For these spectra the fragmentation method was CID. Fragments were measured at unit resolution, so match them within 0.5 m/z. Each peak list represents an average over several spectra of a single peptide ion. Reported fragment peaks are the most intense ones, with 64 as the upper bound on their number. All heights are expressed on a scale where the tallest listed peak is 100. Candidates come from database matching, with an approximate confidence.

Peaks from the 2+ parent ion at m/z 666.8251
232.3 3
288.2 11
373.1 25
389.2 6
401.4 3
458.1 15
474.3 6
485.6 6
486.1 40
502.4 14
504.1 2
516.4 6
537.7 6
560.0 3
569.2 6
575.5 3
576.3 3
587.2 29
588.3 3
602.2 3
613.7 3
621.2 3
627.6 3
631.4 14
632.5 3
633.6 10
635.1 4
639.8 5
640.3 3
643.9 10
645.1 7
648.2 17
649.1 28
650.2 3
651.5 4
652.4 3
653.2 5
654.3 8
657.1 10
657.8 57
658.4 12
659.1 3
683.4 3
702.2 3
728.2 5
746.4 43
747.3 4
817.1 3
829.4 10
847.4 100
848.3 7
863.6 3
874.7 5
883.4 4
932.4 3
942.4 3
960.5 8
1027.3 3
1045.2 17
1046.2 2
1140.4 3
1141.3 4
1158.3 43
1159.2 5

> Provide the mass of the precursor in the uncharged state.
That works out to 1331.636 Da: (m/z − 1.00728) × 2.

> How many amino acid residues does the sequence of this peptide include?
A total of 11 residues.

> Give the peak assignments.
288.2 = y2 +LR, 401.4 = y3 +L, 516.4 = y4 +D, 631.4 = y5 +D, 746.4 = y6 +D, 847.4 = y7 +T, 960.5 = y8 +L, 373.1 = b3 +Q(-17.03)FN, 486.1 = b4 +L, 587.2 = b5 +T, 702.2 = b6 +D, 932.4 = b8 +DD, 1045.2 = b9 +L, 1158.3 = b10 +L, 829.4 = y7-H2O, 942.4 = y8-H2O, 569.2 = b5-H2O, 1027.3 = b9-H2O, 1140.4 = b10-H2O, 458.1 = a4, 657.8 = precursor-H2O^2, 588.3 = b5 13C, 632.5 = y5 13C, 747.3 = y6 13C, 848.3 = y7 13C, 1046.2 = b9 13C, 1159.2 = b10 13C

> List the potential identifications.
Q(-17.03)FNLTDDDLLR
Certainty: secure